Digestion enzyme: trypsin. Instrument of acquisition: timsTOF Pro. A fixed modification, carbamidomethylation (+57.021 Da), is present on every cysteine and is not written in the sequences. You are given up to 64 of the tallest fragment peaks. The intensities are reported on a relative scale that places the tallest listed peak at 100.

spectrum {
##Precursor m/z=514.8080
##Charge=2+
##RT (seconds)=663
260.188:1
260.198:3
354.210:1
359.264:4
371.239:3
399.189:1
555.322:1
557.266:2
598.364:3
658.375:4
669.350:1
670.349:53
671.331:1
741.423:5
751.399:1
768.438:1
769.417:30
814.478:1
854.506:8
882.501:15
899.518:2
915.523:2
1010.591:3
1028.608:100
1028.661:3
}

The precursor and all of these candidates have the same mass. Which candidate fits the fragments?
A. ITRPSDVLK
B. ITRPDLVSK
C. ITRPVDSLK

ITRPSDVLK, option A. Matched b and y ions by option: 10 for A, 5 for B and 7 for C.

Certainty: confident
Fragment matches:
260.198 → y2
359.264 → y3
658.375 → y6
814.478 → y7
915.523 → y8
371.239 → b3
555.322 → b5
670.349 → b6
769.417 → b7
882.501 → b8
354.210 → b3-NH3
741.423 → a7
854.506 → a8
1028.608 → precursor
399.189 → internal PSDV